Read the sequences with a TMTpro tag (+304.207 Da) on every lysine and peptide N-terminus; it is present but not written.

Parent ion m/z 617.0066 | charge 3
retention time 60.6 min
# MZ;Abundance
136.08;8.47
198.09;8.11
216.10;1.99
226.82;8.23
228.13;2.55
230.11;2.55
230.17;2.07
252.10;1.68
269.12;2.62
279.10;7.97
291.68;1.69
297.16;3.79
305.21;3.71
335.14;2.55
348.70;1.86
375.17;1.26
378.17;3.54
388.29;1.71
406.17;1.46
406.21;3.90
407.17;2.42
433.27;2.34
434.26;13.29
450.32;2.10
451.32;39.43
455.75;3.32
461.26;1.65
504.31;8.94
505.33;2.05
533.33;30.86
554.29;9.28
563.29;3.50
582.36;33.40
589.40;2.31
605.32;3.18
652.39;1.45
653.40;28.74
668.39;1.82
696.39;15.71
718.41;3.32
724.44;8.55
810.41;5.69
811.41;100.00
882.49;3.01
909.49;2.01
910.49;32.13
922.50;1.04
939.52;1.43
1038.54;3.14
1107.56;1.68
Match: EVYDVQSAAMK, 99%
PTMs: only the fixed ones
Bond coverage: 10 of 10
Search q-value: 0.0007
Source protein: Uncharacterized protein (Bd0221, Q6MR77)
Protein positions: 296-306
Peak annotations:
  811.41 b4
  451.32 y1
  582.36 y2
  910.49 b5
  533.33 b2
  653.40 y3
  696.39 b3
  434.26 b1
  724.44 y4
  136.08 immonium Y
  198.09 internal-QS-18
  279.10 internal-YD
  305.21 cleaved tag
  378.17 internal-VYD
  1038.54 b6
  882.49 a5
  228.13 internal-VQ
  230.11 internal-SAA
  505.33 a2
  216.10 internal-QS
  668.39 a3
  291.68 y2^2
  1107.56 b7-18
  461.26 y6-18^2
  939.52 y6
  922.50 y6-17

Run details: Biological source: Bdellovibrio bacteriovorus HD100. Recorded for this sample: strain: HD100 and K-12 MG1655; material: cell pellet; genotype: wild type; medium: Ca/HEPES buffer. Proteins were proteolysed with trypsin. Data acquired on Orbitrap Fusion Lumos.